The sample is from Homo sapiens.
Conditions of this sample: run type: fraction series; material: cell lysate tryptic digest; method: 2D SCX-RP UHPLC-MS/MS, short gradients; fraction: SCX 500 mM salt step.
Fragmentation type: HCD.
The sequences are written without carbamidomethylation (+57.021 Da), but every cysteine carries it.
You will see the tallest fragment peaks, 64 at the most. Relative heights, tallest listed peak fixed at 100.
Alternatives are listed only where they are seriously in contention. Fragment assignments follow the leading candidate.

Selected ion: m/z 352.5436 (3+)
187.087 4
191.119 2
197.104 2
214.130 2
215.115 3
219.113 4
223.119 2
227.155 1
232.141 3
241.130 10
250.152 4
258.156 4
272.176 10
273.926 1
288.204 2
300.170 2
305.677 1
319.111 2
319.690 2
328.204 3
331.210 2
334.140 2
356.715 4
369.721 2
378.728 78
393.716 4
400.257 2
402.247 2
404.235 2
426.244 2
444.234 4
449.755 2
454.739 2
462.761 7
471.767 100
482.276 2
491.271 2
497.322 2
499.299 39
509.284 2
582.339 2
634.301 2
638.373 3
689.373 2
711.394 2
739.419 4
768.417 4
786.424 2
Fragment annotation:
214.130 → y2-H2O
215.115 → y2-NH3
232.141 → y2
250.152 → y5++
258.156 → int. TR
272.176 → a2
300.170 → b2
319.690 → y6-NH3++
328.204 → y6++
331.210 → y3
369.721 → y7-H2O++
378.728 → y7++
402.247 → y4
426.244 → int. TRPA
444.234 → int. WTR
462.761 → y8-H2O++
471.767 → y8++
482.276 → y5-NH3
499.299 → y5
638.373 → y6-NH3
739.419 → y7-NH3
Matches:
1. LWTRPAVGR	99%
Formula: C48H78N16O11; Intensity explained: 80%; Cleavages seen: 7 of 8; Measured neutral mass: 1054.609 Da; Order not fixed by the main ion series: G8-R9